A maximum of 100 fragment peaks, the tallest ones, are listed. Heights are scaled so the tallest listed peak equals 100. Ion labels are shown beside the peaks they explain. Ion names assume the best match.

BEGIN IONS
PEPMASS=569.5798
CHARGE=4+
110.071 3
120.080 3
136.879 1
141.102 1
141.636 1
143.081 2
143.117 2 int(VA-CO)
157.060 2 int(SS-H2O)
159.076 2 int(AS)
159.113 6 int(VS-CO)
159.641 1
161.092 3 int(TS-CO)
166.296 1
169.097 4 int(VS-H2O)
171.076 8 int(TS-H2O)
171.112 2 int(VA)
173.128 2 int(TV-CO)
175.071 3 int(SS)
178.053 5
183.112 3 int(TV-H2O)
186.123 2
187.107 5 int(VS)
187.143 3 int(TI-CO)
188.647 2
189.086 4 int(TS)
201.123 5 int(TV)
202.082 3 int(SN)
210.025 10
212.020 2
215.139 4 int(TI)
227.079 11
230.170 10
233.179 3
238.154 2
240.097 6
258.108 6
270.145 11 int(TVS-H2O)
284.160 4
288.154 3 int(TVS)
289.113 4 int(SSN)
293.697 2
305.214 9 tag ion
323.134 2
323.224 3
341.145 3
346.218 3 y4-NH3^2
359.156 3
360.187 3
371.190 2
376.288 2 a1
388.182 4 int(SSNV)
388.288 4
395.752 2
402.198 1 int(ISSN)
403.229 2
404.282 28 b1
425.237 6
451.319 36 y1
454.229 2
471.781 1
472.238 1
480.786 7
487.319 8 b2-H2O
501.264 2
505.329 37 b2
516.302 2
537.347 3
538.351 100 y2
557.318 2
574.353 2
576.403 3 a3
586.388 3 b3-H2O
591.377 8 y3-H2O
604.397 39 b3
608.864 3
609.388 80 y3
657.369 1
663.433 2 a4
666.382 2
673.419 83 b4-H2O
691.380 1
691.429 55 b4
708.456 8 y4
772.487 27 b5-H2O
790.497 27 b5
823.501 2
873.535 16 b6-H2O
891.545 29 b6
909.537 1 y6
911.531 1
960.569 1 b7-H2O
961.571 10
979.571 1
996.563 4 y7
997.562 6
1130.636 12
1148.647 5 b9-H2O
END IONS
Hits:
  (tmtpro)-VTVSVTSSTISSNVASK(tmtpro) (prob. 0.99)
Elemental formula: C85[13C]14H173N21[15N]4O34
Calculated mass: 2274.2928 Da
Bonds covered: 12 of 16
Species: Homo sapiens
Neutral mass: 2274.290 Da

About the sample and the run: The sample derives from Rattus norvegicus. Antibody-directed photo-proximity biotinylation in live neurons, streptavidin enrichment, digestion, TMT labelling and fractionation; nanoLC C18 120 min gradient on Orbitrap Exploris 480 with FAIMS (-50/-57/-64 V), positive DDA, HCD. Sample details: material: primary neurons. The digest was prepared with trypsin. The mass spectrometer was Orbitrap Exploris 480. These are deconvoluted peaks, so an ion of higher charge, the precursor included, can appear at its 1+ m/z.